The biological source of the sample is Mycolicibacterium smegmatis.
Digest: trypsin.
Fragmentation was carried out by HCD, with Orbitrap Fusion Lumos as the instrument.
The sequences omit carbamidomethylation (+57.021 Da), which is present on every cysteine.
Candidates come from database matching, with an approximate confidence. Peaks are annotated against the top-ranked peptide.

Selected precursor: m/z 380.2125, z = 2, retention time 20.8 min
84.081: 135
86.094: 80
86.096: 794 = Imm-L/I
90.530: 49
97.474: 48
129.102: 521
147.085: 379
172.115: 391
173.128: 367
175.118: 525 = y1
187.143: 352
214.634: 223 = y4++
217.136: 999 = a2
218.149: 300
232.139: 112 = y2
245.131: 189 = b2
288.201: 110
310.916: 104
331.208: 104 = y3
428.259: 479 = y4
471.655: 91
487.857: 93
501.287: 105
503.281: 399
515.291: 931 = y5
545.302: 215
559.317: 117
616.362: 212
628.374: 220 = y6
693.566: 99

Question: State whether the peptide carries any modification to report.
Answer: No modification to report.

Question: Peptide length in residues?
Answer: 7 residues in total.

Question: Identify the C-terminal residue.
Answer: R = arginine.

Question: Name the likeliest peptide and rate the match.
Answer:
#1 MLSPVGR 0.99

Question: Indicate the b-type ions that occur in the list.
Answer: b2.